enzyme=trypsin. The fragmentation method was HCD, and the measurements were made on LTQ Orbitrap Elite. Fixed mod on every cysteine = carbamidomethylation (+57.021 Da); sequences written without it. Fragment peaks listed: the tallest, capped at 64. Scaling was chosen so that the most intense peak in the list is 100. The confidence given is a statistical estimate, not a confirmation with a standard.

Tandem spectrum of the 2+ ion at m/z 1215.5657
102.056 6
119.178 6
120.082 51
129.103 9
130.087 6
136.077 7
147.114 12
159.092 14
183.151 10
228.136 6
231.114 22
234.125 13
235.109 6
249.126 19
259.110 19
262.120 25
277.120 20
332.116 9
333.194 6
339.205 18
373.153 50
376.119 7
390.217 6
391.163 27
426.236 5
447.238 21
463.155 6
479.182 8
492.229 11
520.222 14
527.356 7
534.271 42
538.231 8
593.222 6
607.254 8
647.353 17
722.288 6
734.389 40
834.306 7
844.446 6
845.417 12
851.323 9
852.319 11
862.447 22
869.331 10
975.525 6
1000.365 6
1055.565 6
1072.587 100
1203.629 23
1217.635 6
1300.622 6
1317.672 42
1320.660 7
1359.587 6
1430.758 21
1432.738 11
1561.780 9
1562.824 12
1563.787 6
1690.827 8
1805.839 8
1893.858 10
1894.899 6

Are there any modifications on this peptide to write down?
No, none.

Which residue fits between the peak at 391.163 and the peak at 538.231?
Delta = 147.068; match: phenylalanine (F) (residue mass 147.068).

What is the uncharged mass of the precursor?
Computed: 2429.117 Da. Method: (m/z − 1.00728) × 2.

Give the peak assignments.
a(1) (102.056); imm F (120.082); y(1)-H2O (129.103); y(1)-NH3 (130.087); y(1) (147.114); imm W (159.092); int IN (228.136); int FN-CO (234.125); int FS (235.109); a(2) (249.126); b(2)-H2O (259.110); int FN (262.120); b(2) (277.120); y(2) (333.194); int PIQ (339.205); b(3)-H2O (373.153); int DEM (376.119); y(3) (390.217); b(3) (391.163); int PIQS (426.236); y(4) (447.238); int SDEM (463.155); int FSDE (479.182); b(4)-H2O (520.222); y(5) (534.271); b(4) (538.231); b(5)-H2O (607.254); y(6) (647.353); b(6)-H2O (722.288); y(7) (734.389); y(8)-H2O (844.446); y(8)-NH3 (845.417); b(7)-H2O (851.323); b(7)-NH3 (852.319); y(8) (862.447); b(7) (869.331); y(9) (975.525); b(8) (1000.365); y(10)-NH3 (1055.565); y(10) (1072.587); y(11) (1203.629); y(12)-NH3 (1300.622); y(12) (1317.672); y(13) (1430.758); y(14) (1561.780); y(15) (1690.827); y(16) (1805.839)

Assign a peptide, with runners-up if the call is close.
EFNFSDEMINMPIQSLSGGWK (firm)

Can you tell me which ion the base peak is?
The peak at m/z 1072.587 is the ion y(10), which here means the last 10 residues (PIQSLSGGWK), charge 1+.

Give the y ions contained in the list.
y1, y2, y3, y4, y5, y6, y7, y8, y9, y10, y11, y12, y13, y14, y15 and y16.